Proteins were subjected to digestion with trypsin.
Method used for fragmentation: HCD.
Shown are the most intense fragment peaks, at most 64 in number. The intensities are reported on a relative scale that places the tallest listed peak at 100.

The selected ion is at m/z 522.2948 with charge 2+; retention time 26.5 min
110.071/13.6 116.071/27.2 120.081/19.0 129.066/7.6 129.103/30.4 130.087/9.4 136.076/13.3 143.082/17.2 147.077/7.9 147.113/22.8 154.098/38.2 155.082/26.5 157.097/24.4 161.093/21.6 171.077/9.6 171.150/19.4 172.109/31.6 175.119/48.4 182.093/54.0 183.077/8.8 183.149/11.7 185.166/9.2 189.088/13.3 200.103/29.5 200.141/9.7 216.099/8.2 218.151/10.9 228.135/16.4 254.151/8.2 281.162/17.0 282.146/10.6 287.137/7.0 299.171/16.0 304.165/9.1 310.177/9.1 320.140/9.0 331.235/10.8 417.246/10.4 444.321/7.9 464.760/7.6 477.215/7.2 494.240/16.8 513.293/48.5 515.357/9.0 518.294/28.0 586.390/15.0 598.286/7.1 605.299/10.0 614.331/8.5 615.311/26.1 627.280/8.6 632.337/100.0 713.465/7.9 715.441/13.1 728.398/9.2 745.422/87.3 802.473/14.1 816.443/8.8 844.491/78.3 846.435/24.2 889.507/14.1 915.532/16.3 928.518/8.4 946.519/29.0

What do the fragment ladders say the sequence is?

With m/z 522.2948 and charge 2+, the precursor has a neutral mass of 1042.575 Da.

Stepping through the y ions from the C-terminus, beginning from water plus a proton (19.018):
y1 175.119: +156.101 = R
y2 304.165: +129.046 = E
y3 417.246: +113.081 = L/I
y4 518.294: +101.048 = T
y5 632.337: +114.043 = N
y6 745.422: +113.085 = L/I
y7 844.491: +99.069 = V
y8 915.532: +71.041 = A
Interval from the last y ion to the full peptide (MH+): 128.05 = Q

b-ion series, N-terminus onward, starting at 1.007 (a proton):
b2 200.103: +199.096 = a gap (could be A + Q, in either order)
b3 299.171: +99.068 = V

With a calculated mass of 1042.577 Da, QAVINTLER is the matched peptide. The steps do not tell L from I, so the letters chosen there are not shown by the ladders.

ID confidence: very strong, 99%
Fragment ions:
- y1, 175.119
- y2, 304.165
- y3, 417.246
- y4, 518.294
- y5, 632.337
- y6, 745.422
- y7, 844.491
- y8, 915.532
- b2, 200.103
- b3, 299.171
- y2-NH3, 287.137
- y5-H2O, 614.331
- y5-NH3, 615.311
- y6-NH3, 728.398
- b2-H2O, 182.093
- b2-NH3, 183.077
- b3-H2O, 281.162
- b3-NH3, 282.146
- a2, 172.109
- prec-H2O++, 513.293
- int IN-CO, 200.141
- int NT, 216.099
- int IN, 228.135